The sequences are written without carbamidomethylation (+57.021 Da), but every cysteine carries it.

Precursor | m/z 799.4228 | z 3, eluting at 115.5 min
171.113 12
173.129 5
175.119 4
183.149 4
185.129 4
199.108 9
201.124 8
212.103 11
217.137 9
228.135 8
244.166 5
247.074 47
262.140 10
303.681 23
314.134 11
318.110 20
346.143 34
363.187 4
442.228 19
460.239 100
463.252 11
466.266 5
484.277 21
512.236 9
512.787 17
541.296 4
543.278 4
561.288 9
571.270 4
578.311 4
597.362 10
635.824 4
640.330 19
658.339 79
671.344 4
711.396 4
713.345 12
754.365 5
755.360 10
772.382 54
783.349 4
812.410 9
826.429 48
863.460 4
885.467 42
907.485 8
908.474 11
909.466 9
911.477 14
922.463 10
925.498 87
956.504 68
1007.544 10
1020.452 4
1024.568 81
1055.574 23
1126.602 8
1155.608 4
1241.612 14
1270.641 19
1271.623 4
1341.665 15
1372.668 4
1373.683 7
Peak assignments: 171.113 (internal AV), 185.129 (internal AI), 199.108 (internal PT), 212.103 (internal NP), 228.135 (internal LN), 247.074 (internal MD), 262.140 (y2), 314.134 (internal PTD), 318.110 (internal MDA), 346.143 (internal VMD), 363.187 (y3), 442.228 (y4-H2O), 460.239 (y4), 466.266 (b5-H2O), 484.277 (b5), 512.236 (internal PTPTD), 543.278 (y5-H2O), 561.288 (y5), 597.362 (b6), 640.330 (y6-H2O), 658.339 (y6), 711.396 (b7), 754.365 (y7-H2O), 755.360 (y7-NH3), 772.382 (y7), 826.429 (b8), 885.467 (y8), 907.485 (b9-H2O), 908.474 (b9-NH3), 925.498 (b9), 956.504 (y9), 1007.544 (b10-NH3), 1024.568 (b10), 1055.574 (y10), 1126.602 (y11), 1155.608 (b11), 1270.641 (b12), 1341.665 (b13), 1372.668 (y13)
Proposed peptide: IP(+15.99)SAVLNDVVMDAVAINPTPTDK
Chance of being right: 0.90
PTMs: oxidation on P2 | Chemical formula: C104H174N26O36S | Calculated mass: 2395.2305 Da | Error: +6.7 ppm | Explained intensity: 83% | From protein: GTPase Der (der, Q8DS90) | Taxon: Streptococcus mutans | Stretches of unproven order: I1-V5, D22-K23

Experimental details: Species: Streptococcus mutans serotype C. Recorded for this sample: material: cytoplasmic membrane; medium: Terleckyj defined medium; genotype: wild type. The protease used was trypsin. Measured on Q Exactive HF.